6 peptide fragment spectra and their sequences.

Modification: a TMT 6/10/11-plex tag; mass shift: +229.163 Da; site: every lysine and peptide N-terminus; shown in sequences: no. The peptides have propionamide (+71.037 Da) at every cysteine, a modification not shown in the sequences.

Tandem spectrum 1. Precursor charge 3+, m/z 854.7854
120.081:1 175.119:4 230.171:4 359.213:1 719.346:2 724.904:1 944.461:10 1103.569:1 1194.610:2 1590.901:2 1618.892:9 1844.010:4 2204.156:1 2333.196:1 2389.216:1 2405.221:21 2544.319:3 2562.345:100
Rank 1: ETSYGLSFFKPQPGNFER (90%)
Mass error: +0.9 ppm
Matched intensity: 84%
Protein: Sorting and assembly machinery component 50 homolog (Samm50, Q8BGH2)
Organism: Mus musculus
Annotation: imm F (120.081), y_1 (175.119), cleaved tag (230.171), b_1 (359.213), y_6 (719.346), y_10++ (724.904), y_8 (944.461), b_17++ (1194.610), a_10 (1590.901), b_10 (1618.892), b_12 (1844.010), y_17 (2204.156), parent (2562.345)

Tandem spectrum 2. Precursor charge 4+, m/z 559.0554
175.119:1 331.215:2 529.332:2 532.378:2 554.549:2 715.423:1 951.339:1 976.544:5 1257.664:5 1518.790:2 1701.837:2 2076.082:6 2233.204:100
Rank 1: AVSVEAAERDWEEKR (90%)
Mass error: +0.9 ppm
Matched intensity: 93%
Protein: SRC kinase signaling inhibitor 1 (Srcin1, Q9QWI6)
Organism: Mus musculus
Annotation: y_1 (175.119), y_3++ (331.215), y_2 (532.378), parent-H2O++++ (554.549), b_5 (715.423), y_5 (976.544), b_10 (1257.664), y_10 (1518.790), b_13 (1701.837), parent (2233.204)

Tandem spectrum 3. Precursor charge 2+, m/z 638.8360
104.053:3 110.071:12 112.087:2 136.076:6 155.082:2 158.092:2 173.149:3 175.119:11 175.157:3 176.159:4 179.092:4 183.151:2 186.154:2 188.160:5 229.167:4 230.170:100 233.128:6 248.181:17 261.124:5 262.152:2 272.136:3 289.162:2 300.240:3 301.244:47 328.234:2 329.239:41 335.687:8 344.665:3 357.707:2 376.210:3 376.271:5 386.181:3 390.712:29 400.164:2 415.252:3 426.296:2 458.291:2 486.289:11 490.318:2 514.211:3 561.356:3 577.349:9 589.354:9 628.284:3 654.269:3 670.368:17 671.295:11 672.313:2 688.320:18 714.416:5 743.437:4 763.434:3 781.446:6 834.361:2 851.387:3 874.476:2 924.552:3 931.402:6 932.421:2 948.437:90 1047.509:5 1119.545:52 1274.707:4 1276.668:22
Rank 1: VPYPGMNNR (99%)
Mass error: -1.7 ppm
Matched intensity: 63%
Annotation: imm M (104.053), imm R-NH3 (112.087), imm Y (136.076), internal PG (155.082), y_1-NH3 (158.092), y_1 (175.119), cleaved tag (230.170), internal PY-CO (233.128), internal PY (261.124), y_2-NH3 (272.136), y_2 (289.162), a_1 (301.244), b_1 (329.239), y_6++ (344.665), y_3-NH3 (386.181), internal PGMN (400.164), b_2 (426.296), internal PGMNN (514.211), a_3 (561.356), b_3 (589.354), y_6-NH3 (671.295), y_6 (688.320), b_5 (743.437), y_7-NH3 (834.361), y_7 (851.387), b_6 (874.476), y_8-NH3 (931.402), y_8 (948.437), parent (1276.668)

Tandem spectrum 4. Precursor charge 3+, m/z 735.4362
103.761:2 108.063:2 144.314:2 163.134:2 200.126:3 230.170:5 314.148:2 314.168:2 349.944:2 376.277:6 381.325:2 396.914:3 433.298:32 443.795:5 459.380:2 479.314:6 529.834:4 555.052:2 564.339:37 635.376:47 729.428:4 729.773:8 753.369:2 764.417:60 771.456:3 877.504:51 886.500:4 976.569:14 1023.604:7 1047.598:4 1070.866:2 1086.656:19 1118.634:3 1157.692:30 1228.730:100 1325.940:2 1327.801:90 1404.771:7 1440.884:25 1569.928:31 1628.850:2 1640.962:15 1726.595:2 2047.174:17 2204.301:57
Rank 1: KIGEAEAAVIEAMGK (99%)
Mass error: +0.6 ppm
Matched intensity: 88%
Protein: Flotillin-2 (Flot2, Q60634)
Organism: Mus musculus
Annotation: cleaved tag (230.170), internal IEA (314.168), y_1 (376.277), y_2 (433.298), b_4++ (443.795), b_5++ (479.314), y_3 (564.339), y_4 (635.376), parent-H2O+++ (729.428), y_5 (764.417), y_6 (877.504), b_13++ (886.500), y_7 (976.569), y_8 (1047.598), b_6 (1086.656), b_7 (1157.692), b_8 (1228.730), b_9 (1327.801), b_10 (1440.884), b_11 (1569.928), b_12 (1640.962), parent (2204.301)

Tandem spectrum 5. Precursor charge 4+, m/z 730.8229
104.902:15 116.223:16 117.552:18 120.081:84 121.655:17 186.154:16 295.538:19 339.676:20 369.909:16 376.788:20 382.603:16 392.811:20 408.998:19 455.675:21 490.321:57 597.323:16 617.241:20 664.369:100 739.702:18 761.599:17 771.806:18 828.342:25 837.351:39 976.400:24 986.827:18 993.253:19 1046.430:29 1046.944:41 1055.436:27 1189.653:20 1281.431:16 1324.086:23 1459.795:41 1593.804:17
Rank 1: YHGYSCDCSNTAYDGTFCNK (90%)
Mass error: -1.5 ppm
Matched intensity: 43%
Protein: Contactin-associated protein-like 2 (Cntnap2, Q9CPW0)
Organism: Mus musculus
Annotation: imm F (120.081), y_2 (490.321), y_3 (664.369), b_12-H2O++ (828.342), b_12++ (837.351), b_14++ (976.400), b_16-H2O++ (1046.430), b_16++ (1055.436)

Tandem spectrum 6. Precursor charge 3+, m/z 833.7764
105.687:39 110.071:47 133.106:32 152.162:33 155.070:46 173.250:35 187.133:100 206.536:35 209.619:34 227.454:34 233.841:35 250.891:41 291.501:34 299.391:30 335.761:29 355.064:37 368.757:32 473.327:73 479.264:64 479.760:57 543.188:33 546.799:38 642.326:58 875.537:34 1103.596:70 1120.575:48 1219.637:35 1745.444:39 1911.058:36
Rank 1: VLGFCHYYLPEEQFPK (90%)
Mass error: -0.0 ppm
Matched intensity: 29%
Protein: Sodium/potassium-transporting ATPase subunit alpha-3 (Atp1a3, Q6PIC6)
Organism: Mus musculus
Annotation: imm H (110.071), y_2 (473.327), b_6++ (479.264), b_8++ (642.326), y_7 (1103.596), b_7 (1120.575)

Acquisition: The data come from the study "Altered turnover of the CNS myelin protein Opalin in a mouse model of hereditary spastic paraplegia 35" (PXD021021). Sample source (organism): Mus musculus. The study asks how loss of fatty acid 2-hydroxylase (FA2H), the cause of spastic paraplegia 35, changes the protein make-up of central nervous system myelin. Brain myelin from wild-type and FA2H knockout mice aged 6, 13 and 17 months was compared by TMT-labelled quantitative proteomics. Myelin purified from brain by sucrose gradient; acetone precipitation, DTT reduction, acrylamide alkylation, trypsin digestion, TMTsixplex labelling, OFFGEL fractionation (12 fractions), StageTip desalting; Easy-nLC C18 60 min gradient, Orbitrap Velos HCD top10. Cleaved with trypsin. MS used: LTQ Orbitrap Velos. Peaks come from MaxQuant's processed lists, in which most multiply charged fragments are given as 1+.